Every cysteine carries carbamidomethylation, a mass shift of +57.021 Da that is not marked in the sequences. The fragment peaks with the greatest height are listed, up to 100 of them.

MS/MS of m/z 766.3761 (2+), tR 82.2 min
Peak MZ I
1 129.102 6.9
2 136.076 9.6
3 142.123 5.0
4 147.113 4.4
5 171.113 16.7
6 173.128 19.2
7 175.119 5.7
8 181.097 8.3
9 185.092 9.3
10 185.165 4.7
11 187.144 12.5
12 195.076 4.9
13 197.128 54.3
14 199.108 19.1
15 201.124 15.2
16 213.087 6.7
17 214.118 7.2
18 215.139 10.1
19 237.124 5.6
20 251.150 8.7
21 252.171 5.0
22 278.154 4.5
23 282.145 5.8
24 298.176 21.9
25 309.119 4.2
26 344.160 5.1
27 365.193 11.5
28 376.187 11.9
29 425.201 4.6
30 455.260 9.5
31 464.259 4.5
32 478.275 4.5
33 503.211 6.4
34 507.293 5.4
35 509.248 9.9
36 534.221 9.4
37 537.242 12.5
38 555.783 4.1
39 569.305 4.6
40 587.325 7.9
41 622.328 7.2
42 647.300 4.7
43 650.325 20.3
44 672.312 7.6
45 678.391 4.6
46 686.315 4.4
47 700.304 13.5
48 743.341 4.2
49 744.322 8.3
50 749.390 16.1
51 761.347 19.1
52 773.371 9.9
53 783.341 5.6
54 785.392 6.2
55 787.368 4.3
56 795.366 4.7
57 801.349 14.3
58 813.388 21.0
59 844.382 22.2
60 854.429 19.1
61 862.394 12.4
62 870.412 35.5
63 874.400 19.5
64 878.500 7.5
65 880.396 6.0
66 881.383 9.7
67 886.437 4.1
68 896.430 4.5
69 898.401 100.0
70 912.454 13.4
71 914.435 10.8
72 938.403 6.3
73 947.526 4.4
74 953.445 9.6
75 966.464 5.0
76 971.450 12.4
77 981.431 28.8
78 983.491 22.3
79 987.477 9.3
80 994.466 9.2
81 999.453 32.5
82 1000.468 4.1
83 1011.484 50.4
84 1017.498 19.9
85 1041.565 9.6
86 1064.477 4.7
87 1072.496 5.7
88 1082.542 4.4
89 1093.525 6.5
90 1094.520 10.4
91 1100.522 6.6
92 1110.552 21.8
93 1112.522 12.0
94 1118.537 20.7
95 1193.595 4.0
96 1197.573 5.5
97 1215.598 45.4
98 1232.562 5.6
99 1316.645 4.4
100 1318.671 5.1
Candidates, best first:
- TVVNMISTNFYDK - fairly high, 90%
Modifications: none
Elemental formula: C68H106N16O22S
Monoisotopic mass: 1530.7388 Da
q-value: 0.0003
Precursor neutral mass: 1530.738 Da
Stretches of unproven order: T1-V2, N9-F10, Y11-D12
Assigned peaks:
| m/z | ion |
|---|---|
| 129.102 | y1-H2O |
| 136.076 | Imm-Y |
| 147.113 | y1 |
| 173.128 | a2 |
| 201.124 | b2 |
| 425.201 | y3 |
| 686.315 | y5 |
| 787.368 | y6 |
| 874.400 | y7 |
| 987.477 | y8 |
| 1100.522 | y9-H2O |
| 1118.537 | y9 |
| 1232.562 | y10 |

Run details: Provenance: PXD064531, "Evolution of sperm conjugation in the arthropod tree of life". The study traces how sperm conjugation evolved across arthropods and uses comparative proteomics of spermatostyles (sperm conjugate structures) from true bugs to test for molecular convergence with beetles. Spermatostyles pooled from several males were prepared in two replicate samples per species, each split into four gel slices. Conditions of this sample: organism: Cuerna striata; material: spermatostyles (pooled from several males); extract: SDS-PAGE gel slice, in-gel tryptic digest; fraction: gel slice 4. The peptides result from digestion with trypsin. Acquisition instrument: Orbitrap Fusion Lumos.